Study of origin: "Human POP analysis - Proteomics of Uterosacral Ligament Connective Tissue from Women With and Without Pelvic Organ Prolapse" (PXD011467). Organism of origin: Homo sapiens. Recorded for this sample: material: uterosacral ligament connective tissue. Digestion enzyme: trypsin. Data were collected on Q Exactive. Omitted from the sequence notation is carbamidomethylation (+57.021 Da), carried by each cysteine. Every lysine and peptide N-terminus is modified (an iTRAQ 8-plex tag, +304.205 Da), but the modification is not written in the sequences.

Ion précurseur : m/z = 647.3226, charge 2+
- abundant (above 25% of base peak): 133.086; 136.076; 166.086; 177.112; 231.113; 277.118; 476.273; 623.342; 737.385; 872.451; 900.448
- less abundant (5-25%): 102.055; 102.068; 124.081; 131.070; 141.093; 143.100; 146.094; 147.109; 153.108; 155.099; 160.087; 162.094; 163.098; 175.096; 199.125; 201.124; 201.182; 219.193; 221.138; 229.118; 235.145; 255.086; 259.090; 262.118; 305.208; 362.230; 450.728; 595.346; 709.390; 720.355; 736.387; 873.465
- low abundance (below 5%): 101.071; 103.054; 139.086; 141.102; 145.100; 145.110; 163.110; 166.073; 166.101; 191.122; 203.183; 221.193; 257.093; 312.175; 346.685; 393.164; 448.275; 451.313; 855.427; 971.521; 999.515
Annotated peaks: 166.09 y1+, 362.23 b1+, 476.27 b2+, 623.34 b3+, 737.39 b4+, 900.45 b5+, 999.52 b6+, 277.12 y2-H2O+, 720.36 b4-NH3+, 448.28 a2+, 595.35 a3+, 709.39 a4+, 872.45 a5+, 971.52 a6+, 201.12 internal VE-CO, 229.12 internal VE, 262.12 internal NF, 102.06 E immonium, 136.08 Y immonium
Best hit: GNFNYVEF [99%]
Theoretical neutral mass: 1292.6344 Da
Precursor mass error: -2.9 ppm
Share of listed intensity explained: 53%
Protein: Myosin regulatory light polypeptide 9 (MYL9, P24844)
Residues: 152-159
Protein's organism: Homo sapiens
Precursor neutral mass: 1292.631 Da
Termini: one end was not made by the enzyme